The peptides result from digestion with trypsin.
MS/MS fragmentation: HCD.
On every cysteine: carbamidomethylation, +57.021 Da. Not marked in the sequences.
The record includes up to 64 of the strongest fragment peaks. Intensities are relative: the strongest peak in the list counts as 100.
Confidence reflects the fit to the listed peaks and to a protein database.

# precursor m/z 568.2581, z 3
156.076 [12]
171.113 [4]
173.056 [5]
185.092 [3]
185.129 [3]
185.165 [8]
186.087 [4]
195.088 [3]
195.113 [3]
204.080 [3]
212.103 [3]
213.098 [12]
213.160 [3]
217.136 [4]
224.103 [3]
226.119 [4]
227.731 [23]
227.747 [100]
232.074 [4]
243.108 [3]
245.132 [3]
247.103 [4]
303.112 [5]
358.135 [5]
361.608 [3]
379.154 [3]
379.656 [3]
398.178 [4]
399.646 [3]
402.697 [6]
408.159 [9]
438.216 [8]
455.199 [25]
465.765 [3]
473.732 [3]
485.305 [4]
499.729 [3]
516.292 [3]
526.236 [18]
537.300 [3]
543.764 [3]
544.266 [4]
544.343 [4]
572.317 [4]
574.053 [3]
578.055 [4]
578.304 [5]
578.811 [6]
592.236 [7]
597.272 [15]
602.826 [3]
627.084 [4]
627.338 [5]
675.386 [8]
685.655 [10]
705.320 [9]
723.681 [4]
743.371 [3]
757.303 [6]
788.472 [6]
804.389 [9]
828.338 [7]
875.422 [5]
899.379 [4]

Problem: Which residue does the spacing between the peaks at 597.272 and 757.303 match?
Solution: The match is cysteine (C) with carbamidomethylation: gap 160.031, residue mass 160.031.

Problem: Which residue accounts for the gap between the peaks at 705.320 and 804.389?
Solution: The spacing of 99.069 matches valine (V), whose residue mass is 99.068.

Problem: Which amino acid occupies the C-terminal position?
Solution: H = histidine.

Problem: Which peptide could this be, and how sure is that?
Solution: DGGQYALVAACAAGGQGH (prob. 99%)

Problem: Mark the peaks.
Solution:
156.076	y1
173.056	b2
186.087	int AGG
195.088	y2-18
213.098	y2
243.108	int GGQ
303.112	int AAC
358.135	b4
379.154	y8^2
398.178	y4
455.199	y5
499.729	y11^2
526.236	y6
592.236	b6
597.272	y7
705.320	b7
757.303	y8
804.389	b8
828.338	y9
875.422	b9
899.379	y10

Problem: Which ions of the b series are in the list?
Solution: b2, b4, b6, b7, b8 and b9.